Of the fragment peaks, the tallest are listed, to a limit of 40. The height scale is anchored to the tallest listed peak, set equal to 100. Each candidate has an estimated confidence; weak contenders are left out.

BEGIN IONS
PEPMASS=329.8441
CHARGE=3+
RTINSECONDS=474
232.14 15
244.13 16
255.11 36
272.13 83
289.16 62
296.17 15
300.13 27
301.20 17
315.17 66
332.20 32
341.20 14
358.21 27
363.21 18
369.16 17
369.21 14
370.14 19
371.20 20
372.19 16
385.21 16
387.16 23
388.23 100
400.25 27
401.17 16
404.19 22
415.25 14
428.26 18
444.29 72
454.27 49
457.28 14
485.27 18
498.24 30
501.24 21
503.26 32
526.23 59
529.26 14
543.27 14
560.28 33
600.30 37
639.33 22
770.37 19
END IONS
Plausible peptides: {"AKDIGDVNR": "very strong"}
Mods: none | Chemical formula: C40H70N14O15 | Calculated mass: 986.5145 Da | Intensity explained: 49% | Bonds covered: 5 of 8 | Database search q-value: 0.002 | Observed mass: 986.510 Da | Specificity: one end was not made by the enzyme | Order not fixed by the main ion series: A1-D3, N8-R9
Marked peaks: y2 = 289.16, y3 = 388.23, y4 = 503.26, y5 = 560.28, b3 = 315.17, b4 = 428.26, b5 = 485.27, b6 = 600.30, y2-NH3 = 272.13, y3-NH3 = 371.20, y7-H2O = 770.37, a4 = 400.25, a5 = 457.28, int KD = 244.13, int IGDV = 385.21, int DIGD = 401.17

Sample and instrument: Endogenous peptides loaded on EvoTips; EvoSep One 30 samples-per-day method on a C18 Endurance column (15 cm), 44 min gradient; timsTOF Pro positive mode with TIMS and PASEF data-dependent acquisition, m/z 100-1700. What were the spectra measured on? timsTOF Pro.